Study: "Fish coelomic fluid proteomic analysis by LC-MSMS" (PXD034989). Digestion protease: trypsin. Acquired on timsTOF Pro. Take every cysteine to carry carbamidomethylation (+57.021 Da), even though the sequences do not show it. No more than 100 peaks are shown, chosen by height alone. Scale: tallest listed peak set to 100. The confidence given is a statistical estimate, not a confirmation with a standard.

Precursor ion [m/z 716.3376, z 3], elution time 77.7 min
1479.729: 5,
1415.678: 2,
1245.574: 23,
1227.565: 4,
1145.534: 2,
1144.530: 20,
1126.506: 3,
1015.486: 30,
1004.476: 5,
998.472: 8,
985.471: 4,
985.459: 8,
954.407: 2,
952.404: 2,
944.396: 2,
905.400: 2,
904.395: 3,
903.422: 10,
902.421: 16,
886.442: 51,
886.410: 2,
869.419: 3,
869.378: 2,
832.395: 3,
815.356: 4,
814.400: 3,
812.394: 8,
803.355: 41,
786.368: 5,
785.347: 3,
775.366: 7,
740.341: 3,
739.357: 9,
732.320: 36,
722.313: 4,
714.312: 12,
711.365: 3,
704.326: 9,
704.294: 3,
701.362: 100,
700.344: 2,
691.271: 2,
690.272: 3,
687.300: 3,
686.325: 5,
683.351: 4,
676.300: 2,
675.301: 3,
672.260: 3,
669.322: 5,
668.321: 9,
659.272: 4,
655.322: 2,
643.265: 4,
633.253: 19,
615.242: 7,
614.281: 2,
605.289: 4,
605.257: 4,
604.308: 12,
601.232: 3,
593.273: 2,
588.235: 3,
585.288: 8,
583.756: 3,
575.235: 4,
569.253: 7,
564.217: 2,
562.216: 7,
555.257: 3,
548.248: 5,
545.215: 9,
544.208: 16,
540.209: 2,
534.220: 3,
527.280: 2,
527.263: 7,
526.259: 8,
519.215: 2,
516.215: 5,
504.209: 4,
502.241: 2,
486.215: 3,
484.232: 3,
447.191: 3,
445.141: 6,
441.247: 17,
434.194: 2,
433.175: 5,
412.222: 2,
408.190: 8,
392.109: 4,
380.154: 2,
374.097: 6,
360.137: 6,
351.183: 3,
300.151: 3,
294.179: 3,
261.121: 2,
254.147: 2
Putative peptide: GLEM(+15.99)DAVAVTEEGQPYFFK (confidence 99%)
Modifications: oxidation on M4; Chemical formula: C97H143N21O32S; Theoretical neutral mass: 2145.9929 Da; Precursor mass error: -0.9 ppm; From protein: Hemopexin (hpxa, A0A1S3PQV6); Residues: 54-72
Peak assignments:
| m/z | ion |
|---|---|
| 701.362 | y5 |
| 886.442 | y7 |
| 803.355 | b8 |
| 732.320 | b7 |
| 1015.486 | y8 |
| 1245.574 | y10 |
| 1144.530 | y9 |
| 633.253 | b6 |
| 441.247 | y3 |
| 902.421 | b9 |
| 544.208 | b5-H2O |
| 604.308 | y4 |
| 714.312 | b7-H2O |
| 903.422 | b9 iso1 |
| 545.215 | b5-H2O iso1 |
| 668.321 | b7-CH4SO |
| 739.357 | b8-CH4SO |
| 704.326 | a7 |
| 812.394 | y6-NH3 |
| 408.190 | internal PYF |
| 562.216 | b5 |
| 615.242 | b6-H2O |
| 775.366 | a8 |
| 569.253 | b6-CH4SO |
| 374.097 | internal EM(+15.99)D-H2O |
| 360.137 | internal TEE |
| 669.322 | b7-CH4SO iso1 |
| 433.175 | internal M(+15.99)DAV |
| 1227.565 | y10-H2O |
| 605.257 | a6 |
| 985.471 | b10-H2O |
| 392.109 | internal EM(+15.99)D |
| 447.191 | b4 |
| 294.179 | y2 |
| 300.151 | b3 |
| 869.419 | y7-NH3 |
| 555.257 | internal PYFF |
| 351.183 | y5 2+ |
| 785.347 | b8-H2O |
| 1126.506 | y9-H2O |
| 534.220 | a5 |
| 261.121 | internal PY |
| 1145.534 | y9 iso1 |
| 614.281 | y10-H2O 2+ |
| 1415.678 | y12 |